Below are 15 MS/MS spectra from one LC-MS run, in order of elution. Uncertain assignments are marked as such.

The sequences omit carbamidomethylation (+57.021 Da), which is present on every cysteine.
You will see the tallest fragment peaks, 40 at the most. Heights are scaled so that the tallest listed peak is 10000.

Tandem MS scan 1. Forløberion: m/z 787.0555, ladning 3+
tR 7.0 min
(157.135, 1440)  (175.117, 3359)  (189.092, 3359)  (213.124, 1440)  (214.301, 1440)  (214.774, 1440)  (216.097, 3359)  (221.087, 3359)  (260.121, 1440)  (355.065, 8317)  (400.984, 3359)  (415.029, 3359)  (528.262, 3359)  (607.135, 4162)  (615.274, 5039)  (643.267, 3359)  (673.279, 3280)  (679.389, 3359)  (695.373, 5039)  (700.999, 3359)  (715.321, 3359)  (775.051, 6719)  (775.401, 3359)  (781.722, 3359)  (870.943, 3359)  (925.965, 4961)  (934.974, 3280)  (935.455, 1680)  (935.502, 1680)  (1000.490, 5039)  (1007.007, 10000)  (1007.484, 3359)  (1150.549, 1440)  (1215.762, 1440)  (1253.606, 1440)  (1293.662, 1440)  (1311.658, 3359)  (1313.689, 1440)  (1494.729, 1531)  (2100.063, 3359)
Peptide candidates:
1. ASTSGSQTEAKPITNATVSSEHR: good, 90%
Peaks accounted for:
ion	m/z
y_1	175.117
b_3	260.121
y_4	528.262
y_5	615.274
y_16²⁺	870.943
y_17-H2O²⁺	925.965
y_17²⁺	934.974
y_9	1000.490
y_19²⁺	1007.007
y_12-H2O	1293.662
y_12	1311.658
y_20	2100.063

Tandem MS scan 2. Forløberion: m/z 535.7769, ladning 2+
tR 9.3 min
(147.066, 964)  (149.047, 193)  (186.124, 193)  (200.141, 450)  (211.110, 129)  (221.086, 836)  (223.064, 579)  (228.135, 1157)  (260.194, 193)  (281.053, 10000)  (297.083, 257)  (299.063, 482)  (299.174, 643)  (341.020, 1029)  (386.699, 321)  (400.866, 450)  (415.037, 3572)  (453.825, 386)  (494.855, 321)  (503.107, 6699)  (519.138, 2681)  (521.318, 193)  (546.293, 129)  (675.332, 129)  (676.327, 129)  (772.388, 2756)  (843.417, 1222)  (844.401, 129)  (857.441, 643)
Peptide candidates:
1. NLAPEVDNAK: good, 90%
Peaks accounted for:
ion	m/z
a_2	200.141
b_2-NH3	211.110
b_2	228.135
b_3	299.174
y_7²⁺	386.699
y_5	546.293
y_6	675.332
y_7	772.388
y_8	843.417

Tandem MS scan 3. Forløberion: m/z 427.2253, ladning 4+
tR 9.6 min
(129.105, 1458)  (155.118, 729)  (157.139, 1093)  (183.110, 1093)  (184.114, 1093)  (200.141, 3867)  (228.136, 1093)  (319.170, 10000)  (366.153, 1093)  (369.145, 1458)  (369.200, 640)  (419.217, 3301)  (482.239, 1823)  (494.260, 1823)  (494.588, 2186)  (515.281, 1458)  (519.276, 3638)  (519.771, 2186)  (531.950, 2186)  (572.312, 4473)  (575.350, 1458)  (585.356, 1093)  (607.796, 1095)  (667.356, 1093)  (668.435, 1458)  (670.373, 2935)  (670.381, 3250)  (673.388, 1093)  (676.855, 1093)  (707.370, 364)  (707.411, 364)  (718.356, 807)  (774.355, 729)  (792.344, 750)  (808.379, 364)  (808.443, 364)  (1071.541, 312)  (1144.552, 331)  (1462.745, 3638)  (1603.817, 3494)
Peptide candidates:
1. NLQEGKPMHVGPVSGR: good, 90%
Peaks accounted for:
ion	m/z
a_2	200.141
b_2	228.136
y_3	319.170
y_6	572.312
y_8	808.443

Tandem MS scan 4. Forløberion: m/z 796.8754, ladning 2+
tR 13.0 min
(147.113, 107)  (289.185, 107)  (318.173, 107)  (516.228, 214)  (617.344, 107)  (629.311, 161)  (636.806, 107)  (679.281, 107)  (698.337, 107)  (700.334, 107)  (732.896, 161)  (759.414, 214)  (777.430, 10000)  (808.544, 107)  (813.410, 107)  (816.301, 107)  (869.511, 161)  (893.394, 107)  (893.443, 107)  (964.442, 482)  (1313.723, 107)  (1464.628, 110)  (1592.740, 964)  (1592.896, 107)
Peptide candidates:
1. TGYGHIAITCDDAAK: good, 90%
Peaks accounted for:
ion	m/z
y_1	147.113
y_3	289.185
b_5	516.228
b_6	629.311
y_6	679.281
b_7	700.334
b_8	813.410
y_8	893.394
y_9	964.442
precursor	1592.740

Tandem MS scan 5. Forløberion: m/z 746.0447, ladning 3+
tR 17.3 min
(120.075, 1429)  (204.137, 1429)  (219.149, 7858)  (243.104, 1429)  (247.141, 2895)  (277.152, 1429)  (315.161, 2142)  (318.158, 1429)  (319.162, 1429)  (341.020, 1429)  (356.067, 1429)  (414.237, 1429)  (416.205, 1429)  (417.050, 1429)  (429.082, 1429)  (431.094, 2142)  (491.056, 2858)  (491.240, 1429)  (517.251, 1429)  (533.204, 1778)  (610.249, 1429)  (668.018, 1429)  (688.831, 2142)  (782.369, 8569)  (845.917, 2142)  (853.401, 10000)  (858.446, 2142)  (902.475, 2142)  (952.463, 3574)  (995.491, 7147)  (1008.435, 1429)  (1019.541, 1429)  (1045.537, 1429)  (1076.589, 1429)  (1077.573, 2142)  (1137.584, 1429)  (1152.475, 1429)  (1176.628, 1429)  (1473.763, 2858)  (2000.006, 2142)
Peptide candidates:
1. FVGELTGHKESVVAGSFTADGK: good, 90%
Peaks accounted for:
ion	m/z
y_2	204.137
a_2	219.149
b_2	247.141
y_3	319.162
y_5	491.240
y_8	782.369
y_17²⁺	845.917
y_9	853.401
y_18²⁺	902.475
y_10	952.463
y_20²⁺	995.491

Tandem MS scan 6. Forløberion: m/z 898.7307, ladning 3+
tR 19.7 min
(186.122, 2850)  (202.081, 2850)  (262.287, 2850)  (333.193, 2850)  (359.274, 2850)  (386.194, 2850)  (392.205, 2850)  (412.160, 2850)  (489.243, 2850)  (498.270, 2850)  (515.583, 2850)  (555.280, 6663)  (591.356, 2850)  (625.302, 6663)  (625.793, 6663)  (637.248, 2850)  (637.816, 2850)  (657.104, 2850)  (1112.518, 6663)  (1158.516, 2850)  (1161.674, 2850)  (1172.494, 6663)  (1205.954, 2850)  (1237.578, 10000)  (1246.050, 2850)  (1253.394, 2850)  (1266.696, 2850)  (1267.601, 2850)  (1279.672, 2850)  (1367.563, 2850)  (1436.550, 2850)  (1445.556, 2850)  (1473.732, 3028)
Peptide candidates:
1. LSELAEHESDCSSHSQGGDLGFFGK: good, 90%
Peaks accounted for:
ion	m/z
y_2-H2O	186.122
y_3-H2O	333.193
y_7²⁺	392.205
y_4	498.270
y_12²⁺	625.302
b_22²⁺	1172.494

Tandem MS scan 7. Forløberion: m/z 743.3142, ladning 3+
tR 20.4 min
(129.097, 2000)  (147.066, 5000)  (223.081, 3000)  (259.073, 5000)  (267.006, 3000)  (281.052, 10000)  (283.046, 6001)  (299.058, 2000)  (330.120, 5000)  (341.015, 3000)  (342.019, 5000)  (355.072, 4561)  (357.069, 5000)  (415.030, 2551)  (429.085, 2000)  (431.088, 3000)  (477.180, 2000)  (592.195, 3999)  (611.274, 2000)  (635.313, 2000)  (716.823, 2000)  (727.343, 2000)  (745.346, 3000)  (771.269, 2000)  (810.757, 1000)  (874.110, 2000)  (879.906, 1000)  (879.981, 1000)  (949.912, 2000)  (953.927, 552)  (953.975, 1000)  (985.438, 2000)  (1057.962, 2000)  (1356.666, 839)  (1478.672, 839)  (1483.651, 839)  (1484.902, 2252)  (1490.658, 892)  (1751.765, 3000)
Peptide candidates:
1. [Gln->pyro-Glu]-QM[Oxidation]AFDM[Oxidation]GYAESQKAEQEHI: good, 90%
Peaks accounted for:
ion	m/z
b_2	259.073
b_4	477.180
y_11²⁺	635.313
y_13²⁺	745.346
y_16²⁺	949.912
y_17²⁺	985.438
y_15	1751.765

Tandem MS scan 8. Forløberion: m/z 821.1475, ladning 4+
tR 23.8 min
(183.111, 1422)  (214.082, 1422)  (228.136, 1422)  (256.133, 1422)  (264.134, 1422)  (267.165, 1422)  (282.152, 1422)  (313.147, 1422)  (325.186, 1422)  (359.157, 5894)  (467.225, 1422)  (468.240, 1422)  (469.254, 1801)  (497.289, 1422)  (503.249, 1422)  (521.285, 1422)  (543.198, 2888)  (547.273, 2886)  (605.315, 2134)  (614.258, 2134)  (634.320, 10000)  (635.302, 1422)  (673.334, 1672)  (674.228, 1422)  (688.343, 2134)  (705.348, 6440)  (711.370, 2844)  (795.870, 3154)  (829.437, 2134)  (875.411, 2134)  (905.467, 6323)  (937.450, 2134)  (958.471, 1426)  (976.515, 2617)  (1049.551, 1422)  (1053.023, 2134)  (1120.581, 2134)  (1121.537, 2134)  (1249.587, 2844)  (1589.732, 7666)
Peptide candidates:
1. SSVASATTSTAPTTVSGSVPDAGSDAATVASSIDGR: tentative, 60%
2. something else: tentative, 40%
Peaks accounted for:
ion	m/z
b_3-H2O	256.133
internal DAAT	359.157
b_6	503.249
y_5	547.273
y_6	634.320
b_8	705.348
b_10-H2O	875.411
y_9	905.467
y_10	976.515
y_13	1249.587
y_17	1589.732

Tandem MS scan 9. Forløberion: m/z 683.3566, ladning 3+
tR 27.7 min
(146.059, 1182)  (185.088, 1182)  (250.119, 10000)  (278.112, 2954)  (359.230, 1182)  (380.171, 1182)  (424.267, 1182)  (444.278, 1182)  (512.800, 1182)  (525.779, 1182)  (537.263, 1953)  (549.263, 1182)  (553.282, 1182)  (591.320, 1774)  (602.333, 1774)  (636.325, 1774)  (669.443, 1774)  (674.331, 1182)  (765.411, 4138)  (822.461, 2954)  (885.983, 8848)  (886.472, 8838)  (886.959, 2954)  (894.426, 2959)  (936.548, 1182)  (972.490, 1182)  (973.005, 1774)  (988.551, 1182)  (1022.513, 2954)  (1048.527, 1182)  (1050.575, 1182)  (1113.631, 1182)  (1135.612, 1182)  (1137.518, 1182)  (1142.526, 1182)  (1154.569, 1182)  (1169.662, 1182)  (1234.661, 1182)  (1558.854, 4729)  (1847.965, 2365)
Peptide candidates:
1. NYPDPNIVLKEYGADALR: good, 90%
Peaks accounted for:
ion	m/z
a_2	250.119
b_2	278.112
internal PDPNI	537.263
y_6	602.333
y_16²⁺	885.983
y_8	894.426
y_9	1022.513
y_10	1135.612
y_11	1234.661
y_14	1558.854

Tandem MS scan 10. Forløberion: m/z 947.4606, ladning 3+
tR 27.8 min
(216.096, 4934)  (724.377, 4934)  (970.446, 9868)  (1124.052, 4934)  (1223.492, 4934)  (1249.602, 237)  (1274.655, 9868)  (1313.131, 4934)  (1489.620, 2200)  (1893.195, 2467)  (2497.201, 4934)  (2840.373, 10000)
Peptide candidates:
1. SQKYSDGFMIHSGQPTNDFIDIAIR: tentative, 60%
2. something else: tentative, 40%
Peaks accounted for:
ion	m/z
b_2	216.096
y_20²⁺	1124.052
y_11	1274.655
y_23²⁺	1313.131
y_22	2497.201

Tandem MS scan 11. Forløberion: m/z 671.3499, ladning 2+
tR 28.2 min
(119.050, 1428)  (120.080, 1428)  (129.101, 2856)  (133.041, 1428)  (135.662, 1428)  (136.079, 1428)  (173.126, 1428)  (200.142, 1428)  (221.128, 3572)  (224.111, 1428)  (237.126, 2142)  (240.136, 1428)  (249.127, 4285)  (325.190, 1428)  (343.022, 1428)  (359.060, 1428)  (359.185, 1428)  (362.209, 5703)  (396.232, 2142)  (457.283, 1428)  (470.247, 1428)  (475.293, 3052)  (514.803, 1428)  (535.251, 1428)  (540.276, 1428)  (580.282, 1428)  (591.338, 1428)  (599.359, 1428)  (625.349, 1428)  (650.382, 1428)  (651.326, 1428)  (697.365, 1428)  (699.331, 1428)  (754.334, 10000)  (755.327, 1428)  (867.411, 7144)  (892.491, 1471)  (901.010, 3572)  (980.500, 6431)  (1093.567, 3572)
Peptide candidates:
1. TFLILANYCAR: good, 90%
Peaks accounted for:
ion	m/z
imm F	120.080
imm Y	136.079
a_2	221.128
b_2	249.127
b_3	362.209
b_4-H2O	457.283
b_4	475.293
y_6	754.334
y_7	867.411
y_8	980.500

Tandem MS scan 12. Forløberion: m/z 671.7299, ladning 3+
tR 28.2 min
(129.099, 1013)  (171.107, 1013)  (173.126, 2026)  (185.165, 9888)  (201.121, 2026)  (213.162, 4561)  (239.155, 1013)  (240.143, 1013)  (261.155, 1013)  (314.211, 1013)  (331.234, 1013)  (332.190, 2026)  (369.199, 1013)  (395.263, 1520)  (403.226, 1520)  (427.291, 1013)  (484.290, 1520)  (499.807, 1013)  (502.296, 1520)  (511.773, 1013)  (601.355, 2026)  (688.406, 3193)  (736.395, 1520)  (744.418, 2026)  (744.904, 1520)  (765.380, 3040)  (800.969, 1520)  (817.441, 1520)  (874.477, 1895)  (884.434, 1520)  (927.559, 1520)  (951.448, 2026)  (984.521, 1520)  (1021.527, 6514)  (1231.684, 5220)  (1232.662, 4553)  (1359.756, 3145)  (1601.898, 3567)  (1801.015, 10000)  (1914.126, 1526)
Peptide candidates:
1. VLSLLQKPIFGESVVAANK: firm, 99%
Peaks accounted for:
ion	m/z
a_2	185.165
internal LS	201.121
b_2	213.162
y_2	261.155
y_3	332.190
b_4-H2O	395.263
y_4	403.226
internal LSLL	427.291
y_5	502.296
y_6	601.355
y_7	688.406
y_14²⁺	744.418
y_15²⁺	800.969
y_8	817.441
y_9	874.477
y_10	1021.527
y_12	1231.684
y_13	1359.756
y_17	1801.015
y_18	1914.126

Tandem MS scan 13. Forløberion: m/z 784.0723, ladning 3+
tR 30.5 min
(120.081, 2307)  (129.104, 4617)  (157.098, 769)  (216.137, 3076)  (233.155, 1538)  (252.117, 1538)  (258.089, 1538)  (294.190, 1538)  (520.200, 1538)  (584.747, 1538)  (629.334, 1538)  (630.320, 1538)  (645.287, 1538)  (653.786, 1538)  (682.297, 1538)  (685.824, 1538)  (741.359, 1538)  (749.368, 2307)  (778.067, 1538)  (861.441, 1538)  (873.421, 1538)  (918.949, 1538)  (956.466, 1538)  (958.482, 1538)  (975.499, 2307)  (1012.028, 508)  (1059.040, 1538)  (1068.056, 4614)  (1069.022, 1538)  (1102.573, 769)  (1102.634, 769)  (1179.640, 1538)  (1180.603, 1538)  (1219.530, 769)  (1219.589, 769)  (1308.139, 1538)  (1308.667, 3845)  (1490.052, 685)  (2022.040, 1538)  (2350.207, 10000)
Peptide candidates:
1. SKNALDDLTQSFADKTHALFK: good, 90%
Peaks accounted for:
ion	m/z
imm F	120.081
y_1-H2O	129.104
b_2	216.137
b_6	629.334
precursor-H2O³⁺	778.067
y_15²⁺	861.441
y_16²⁺	918.949
b_9	958.482
y_17²⁺	975.499
y_19-H2O²⁺	1059.040
y_19²⁺	1068.056
b_20²⁺	1102.573
precursor	2350.207

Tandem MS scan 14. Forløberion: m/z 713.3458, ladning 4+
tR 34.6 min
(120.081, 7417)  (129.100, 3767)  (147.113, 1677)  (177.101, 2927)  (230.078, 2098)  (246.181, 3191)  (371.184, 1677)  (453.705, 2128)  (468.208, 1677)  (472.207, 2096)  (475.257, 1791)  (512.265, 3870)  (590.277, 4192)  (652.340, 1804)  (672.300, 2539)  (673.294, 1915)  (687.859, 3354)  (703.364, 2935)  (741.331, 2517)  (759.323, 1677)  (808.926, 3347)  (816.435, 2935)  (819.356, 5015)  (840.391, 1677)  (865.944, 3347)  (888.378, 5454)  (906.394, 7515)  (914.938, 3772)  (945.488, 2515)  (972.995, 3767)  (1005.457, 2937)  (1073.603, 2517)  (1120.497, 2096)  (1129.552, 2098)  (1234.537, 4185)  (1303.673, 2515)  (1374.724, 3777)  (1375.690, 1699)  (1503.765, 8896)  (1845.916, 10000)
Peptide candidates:
1. GFGHICFSVDNLEATEKELLDNDVK: firm, 99%
Peaks accounted for:
ion	m/z
imm F	120.081
y_1	147.113
a_2	177.101
internal DN	230.078
y_2	246.181
b_8²⁺	453.705
internal DNLE	472.207
y_4	475.257
b_5	512.265
y_5	590.277
y_11²⁺	652.340
b_6	672.300
y_12²⁺	687.859
y_6	703.364
y_14²⁺	808.926
y_7	816.435
b_7	819.356
y_15²⁺	865.944
b_8-H2O	888.378
b_8	906.394
y_16-NH3²⁺	914.938
y_8	945.488
y_17²⁺	972.995
b_9	1005.457
y_9	1073.603
b_10	1120.497
b_11	1234.537
y_11	1303.673
y_12	1374.724
y_13	1503.765
y_16	1845.916

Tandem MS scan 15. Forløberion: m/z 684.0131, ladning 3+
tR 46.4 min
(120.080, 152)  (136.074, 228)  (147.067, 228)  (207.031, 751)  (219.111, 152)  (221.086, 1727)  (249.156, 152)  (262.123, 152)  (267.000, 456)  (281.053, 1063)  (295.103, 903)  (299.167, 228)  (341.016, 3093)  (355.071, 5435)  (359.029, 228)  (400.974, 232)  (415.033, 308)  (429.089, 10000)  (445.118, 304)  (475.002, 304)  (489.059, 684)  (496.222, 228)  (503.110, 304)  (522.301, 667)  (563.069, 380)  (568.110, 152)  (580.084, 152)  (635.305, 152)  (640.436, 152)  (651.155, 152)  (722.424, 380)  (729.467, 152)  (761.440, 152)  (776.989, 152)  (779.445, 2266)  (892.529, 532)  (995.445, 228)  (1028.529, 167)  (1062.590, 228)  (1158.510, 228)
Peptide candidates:
1. ALNFAYAEDYIGSLFSIR: good, 90%
Peaks accounted for:
ion	m/z
imm F	120.080
imm Y	136.074
b_3	299.167
y_4	522.301
y_6	722.424
y_7-H2O	761.440
y_7	779.445
y_8	892.529
b_9	995.445
b_10	1158.510

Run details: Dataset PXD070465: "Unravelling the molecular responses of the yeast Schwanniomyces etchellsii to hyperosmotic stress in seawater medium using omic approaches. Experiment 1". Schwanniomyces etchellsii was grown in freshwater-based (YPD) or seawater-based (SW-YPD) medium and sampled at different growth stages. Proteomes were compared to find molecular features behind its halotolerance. The sample: organism: Schwanniomyces etchellsii; strain: CECT 11406; material: yeast cells. Digestion of the proteins employed trypsin. Run on TripleTOF 6600+.